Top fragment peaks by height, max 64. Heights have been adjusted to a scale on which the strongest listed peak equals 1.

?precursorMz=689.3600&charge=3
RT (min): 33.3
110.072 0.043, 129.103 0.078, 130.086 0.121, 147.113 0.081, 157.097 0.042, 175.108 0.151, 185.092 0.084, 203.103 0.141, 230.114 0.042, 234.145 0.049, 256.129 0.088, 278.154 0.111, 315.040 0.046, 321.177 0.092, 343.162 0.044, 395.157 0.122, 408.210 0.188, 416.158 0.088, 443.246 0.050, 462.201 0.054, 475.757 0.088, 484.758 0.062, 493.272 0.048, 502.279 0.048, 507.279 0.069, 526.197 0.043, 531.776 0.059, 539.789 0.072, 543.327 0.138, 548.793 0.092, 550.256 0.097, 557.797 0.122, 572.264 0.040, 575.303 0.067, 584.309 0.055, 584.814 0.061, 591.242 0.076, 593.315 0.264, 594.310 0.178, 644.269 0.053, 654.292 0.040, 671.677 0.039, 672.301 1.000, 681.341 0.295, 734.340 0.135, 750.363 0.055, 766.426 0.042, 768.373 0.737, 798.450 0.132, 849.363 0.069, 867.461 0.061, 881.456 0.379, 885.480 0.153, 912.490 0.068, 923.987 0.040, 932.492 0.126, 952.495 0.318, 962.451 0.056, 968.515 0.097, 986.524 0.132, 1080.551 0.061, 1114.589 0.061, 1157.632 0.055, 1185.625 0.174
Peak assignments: 129.103 y1-H2O, 130.086 y1-NH3, 147.113 y1, 175.108 a2, 185.092 b2-H2O, 203.103 b2, 230.114 int(TQ), 234.145 y2, 256.129 b3-H2O, 321.177 y3, 343.162 int(PSAS), 408.210 y4, 443.246 b9(2+), 484.758 b10-H2O(2+), 507.279 y5, 531.776 y11-H2O(2+), 543.327 b5, 548.793 b11-H2O(2+), 557.797 b11(2+), 572.264 int(PSASTQ), 584.309 b12-H2O(2+), 584.814 b12-H2O(2+) iso1, 593.315 b12(2+), 594.310 y6, 681.341 y7, 750.363 y8-H2O, 768.373 y8, 798.450 b8, 867.461 b9-H2O, 881.456 y9, 885.480 b9, 923.987 y19-NH3(2+), 932.492 y19(2+), 952.495 y10, 968.515 b10-H2O, 986.524 b10, 1080.551 y11, 1114.589 b11, 1157.632 a12, 1185.625 b12
Candidate: TTALRPSASTQALSSSVSSSK (prob. 90%)
Modifications: none
Chemical formula: C84H148N26O34
From protein: DNA damage-binding protein 1 (DDB1, Q16531)
Location: 749-769
Organism: Homo sapiens
Measured neutral mass: 2065.058 Da
Looks chimeric with: YDHLDPTEMEK, 2+, precursor 689.30. Ions: 416.158 b3, 644.269 b5, 734.340 y6, 849.363 y7, 962.451 y8

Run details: The sample analysed here came from Homo sapiens. Ions fragmented via HCD.